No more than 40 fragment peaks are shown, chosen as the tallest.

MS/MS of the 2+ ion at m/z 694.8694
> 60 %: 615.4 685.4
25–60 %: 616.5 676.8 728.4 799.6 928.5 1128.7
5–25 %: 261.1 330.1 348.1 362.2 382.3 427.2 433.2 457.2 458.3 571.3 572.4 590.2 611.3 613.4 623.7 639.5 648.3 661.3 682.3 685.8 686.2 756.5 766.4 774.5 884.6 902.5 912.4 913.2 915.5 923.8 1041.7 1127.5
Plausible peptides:
#1 YPSLEALPETIR (confidence 99%)
PTMs: none
Elemental formula: C63H101N15O20
Bond coverage: 7 of 11
Protein: Uncharacterized protein (AB1Y20_012737, A0AB34ILH2)
Neutral mass: 1387.724 Da
Stretches of unproven order: P8-R12
Explained peaks: y5 615.4 | y6 728.4 | y7 799.6 | y8 928.5 | y9 1041.7 | y10 1128.7 | y11 2+ 613.4 | b2 261.1 | b3 348.1 | b5 590.2 | b6 661.3 | b7 774.5 | b3-H2O 330.1 | b7-H2O 756.5 | a4 433.2 | precursor-H2O 2+ 685.8 | y5 13C 616.5

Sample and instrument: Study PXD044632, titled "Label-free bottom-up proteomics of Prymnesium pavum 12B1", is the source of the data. Sample species: Prymnesium parvum. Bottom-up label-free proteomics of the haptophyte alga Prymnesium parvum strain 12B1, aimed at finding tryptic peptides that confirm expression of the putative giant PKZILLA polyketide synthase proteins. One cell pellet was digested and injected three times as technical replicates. The sample: strain: 12B1; material: lyophilized cell pellet; extract: tryptic peptides (urea/SDS lysate). Protein cleavage by trypsin. Spectra were recorded on Orbitrap Fusion using CID fragmentation. Expect fragment mass errors of up to 0.5 m/z.